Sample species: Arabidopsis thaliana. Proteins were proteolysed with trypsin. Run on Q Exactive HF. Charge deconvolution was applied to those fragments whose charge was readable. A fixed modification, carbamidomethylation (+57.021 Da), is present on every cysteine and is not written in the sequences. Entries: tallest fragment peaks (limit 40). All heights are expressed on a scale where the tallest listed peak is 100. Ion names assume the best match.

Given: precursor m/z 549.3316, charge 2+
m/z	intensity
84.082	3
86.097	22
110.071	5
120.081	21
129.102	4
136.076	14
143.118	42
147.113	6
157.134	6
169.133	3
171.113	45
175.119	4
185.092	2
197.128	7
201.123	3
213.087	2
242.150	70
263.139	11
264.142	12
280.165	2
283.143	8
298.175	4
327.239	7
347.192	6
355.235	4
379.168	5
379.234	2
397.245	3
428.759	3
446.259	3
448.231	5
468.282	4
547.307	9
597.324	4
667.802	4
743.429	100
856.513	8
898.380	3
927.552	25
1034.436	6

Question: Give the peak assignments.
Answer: 743.429: y7+; 242.150: b3+; 171.113: b2+; 143.118: a2+; 927.552: y9+; 86.097: imm. L/I; 547.307: y5+; 856.513: y8+; 327.239: a4+; 197.128: int(PV); 347.192: y3+; 147.113: y1+; 355.235: b4+; 129.102: y1-H2O+; 298.175: int(PVT); 597.324: int(PVTVAE); 468.282: int(PVTVA); 397.245: int(PVTV); 201.123: int(VT); 428.759: y8++; 446.259: y4+; 169.133: int(PV-CO); 84.082: imm. K-NH3; 280.165: int(PVT-H2O)

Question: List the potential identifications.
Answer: AVALPVTVAEK
Confidence: very high, 99%
Close rivals: none in contention

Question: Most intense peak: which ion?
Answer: m/z 743.429 is assigned as y7+, that is, the last 7 residues (PVTVAEK), charge 1+.

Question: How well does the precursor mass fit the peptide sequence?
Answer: Calculation gives m/z 549.3319, hence an error of -0.5 ppm.

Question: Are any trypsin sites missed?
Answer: No missed sites.